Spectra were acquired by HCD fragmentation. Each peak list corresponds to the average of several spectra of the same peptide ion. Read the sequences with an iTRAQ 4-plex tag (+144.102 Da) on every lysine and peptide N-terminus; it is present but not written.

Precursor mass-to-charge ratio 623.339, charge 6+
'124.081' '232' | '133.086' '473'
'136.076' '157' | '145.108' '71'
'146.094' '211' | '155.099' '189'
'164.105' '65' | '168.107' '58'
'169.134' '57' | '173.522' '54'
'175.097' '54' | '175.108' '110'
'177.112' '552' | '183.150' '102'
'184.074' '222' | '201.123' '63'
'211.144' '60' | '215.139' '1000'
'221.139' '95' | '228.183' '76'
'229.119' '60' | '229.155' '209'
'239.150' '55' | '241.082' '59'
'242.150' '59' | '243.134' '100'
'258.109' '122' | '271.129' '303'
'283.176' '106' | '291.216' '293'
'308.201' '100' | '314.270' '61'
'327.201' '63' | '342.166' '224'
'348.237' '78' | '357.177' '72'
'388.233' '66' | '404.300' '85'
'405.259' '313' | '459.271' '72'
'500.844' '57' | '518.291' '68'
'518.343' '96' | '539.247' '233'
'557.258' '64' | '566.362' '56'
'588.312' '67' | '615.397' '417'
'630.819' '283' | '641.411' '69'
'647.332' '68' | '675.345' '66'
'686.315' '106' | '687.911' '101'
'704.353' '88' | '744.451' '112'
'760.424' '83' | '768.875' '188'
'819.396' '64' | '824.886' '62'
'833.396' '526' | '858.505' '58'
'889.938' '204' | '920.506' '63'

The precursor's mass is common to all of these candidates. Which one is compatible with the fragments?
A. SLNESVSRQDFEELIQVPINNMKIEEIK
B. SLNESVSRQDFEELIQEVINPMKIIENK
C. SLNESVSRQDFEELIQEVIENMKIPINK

C; SLNESVSRQDFEELIQEVIENMKIPINK. Compare the matched b and y ions: 13 for A, 13 for B and 18 for C.

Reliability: high
Peak assignments: {"tag ion": 145.108, "y1": 291.216, "y4++": 308.201, "int(LNE)": 357.177, "y2-NH3": 388.233, "y2": 405.259, "b3": 459.271, "y6++": 500.844, "int(NMK)": 518.291, "y3": 518.343, "y7++": 566.362, "b4": 588.312, "y4": 615.397, "b10++": 630.819, "int(ENMK)": 647.332, "b5": 675.345, "y9++": 687.911, "b11++": 704.353, "y10++": 744.451, "b12++": 768.875, "b13-NH3++": 824.886, "b13++": 833.396, "y12++": 858.505, "b14++": 889.938}